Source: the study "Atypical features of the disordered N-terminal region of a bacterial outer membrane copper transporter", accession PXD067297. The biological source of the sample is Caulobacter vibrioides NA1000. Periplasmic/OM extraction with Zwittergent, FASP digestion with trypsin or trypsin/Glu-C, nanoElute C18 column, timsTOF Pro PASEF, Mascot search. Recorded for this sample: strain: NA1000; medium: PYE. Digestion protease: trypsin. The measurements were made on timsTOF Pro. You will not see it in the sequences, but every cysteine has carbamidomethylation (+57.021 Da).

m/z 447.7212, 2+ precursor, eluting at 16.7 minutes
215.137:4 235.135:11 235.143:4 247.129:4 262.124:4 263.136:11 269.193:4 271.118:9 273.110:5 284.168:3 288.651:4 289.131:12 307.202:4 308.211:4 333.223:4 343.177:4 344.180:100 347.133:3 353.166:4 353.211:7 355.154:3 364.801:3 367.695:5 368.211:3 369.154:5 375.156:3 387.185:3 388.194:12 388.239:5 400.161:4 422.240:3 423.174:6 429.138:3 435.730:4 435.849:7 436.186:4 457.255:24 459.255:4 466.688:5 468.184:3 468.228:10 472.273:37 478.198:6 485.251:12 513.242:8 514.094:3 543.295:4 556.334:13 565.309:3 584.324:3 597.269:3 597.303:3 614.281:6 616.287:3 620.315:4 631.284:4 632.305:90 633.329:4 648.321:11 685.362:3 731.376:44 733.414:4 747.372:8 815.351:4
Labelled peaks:
* 247.13 = y2 +VE
* 344.18 = y3 +P
* 472.27 = y4 +K
* 632.31 = y5 +C
* 731.38 = y6 +V
* 263.14 = b2 +YV
* 423.17 = b3 +C
* 648.32 = b5 +KP
* 747.37 = b6 +V
* 631.28 = b5-17
* 235.14 = a2
* 289.13 = int(CK)
* 485.25 = int(VCKP)
Proposed peptides:
  YVCKPVE (prob. 0.98)
Monoisotopic mass: 893.4317 Da; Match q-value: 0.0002; Protein match: Phosphoribosylformylglycinamidine synthase subunit PurQ (purQ, Q9A5F3); Protein positions: 111-117; Neutral mass: 893.428 Da; Residues whose order the peaks leave open: none